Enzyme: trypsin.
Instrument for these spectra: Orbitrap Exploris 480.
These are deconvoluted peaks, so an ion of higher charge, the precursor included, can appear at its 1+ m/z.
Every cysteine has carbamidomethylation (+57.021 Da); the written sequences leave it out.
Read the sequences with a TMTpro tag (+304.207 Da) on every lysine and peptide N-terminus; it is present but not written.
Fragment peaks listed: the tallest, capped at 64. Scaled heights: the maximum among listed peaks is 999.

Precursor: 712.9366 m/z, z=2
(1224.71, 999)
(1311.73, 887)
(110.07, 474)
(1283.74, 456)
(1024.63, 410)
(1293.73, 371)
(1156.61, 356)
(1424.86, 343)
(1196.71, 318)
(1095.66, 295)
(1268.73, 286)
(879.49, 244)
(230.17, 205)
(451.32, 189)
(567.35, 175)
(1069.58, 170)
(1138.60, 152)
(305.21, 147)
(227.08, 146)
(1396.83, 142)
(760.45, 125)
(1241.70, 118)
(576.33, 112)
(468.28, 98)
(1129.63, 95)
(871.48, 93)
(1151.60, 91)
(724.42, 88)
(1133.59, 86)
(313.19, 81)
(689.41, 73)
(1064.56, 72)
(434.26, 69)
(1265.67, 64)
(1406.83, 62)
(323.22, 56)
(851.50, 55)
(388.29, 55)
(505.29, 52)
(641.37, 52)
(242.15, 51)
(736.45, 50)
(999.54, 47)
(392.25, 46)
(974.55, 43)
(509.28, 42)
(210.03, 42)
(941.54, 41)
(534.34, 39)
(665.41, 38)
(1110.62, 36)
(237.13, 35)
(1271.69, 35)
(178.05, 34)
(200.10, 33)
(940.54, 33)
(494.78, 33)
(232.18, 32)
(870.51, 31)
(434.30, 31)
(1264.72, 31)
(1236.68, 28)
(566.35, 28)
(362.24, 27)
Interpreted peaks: y1 = 451.32, y2 = 566.35, y3 = 665.41, y4 = 736.45, b1 = 434.26, b2 = 505.29, b3 = 576.33, b4 = 689.41, b5 = 760.45, b7 = 974.55, y1-NH3 = 434.30, precursor = 1424.86, intact tag = 305.21
Peptide candidates:
1. EAALAVDK (confidence 90%)
Modified residues: only the fixed ones; Monoisotopic mass: 1423.8532 Da; Mass error: +3.8 ppm; Bonds covered: 7 of 7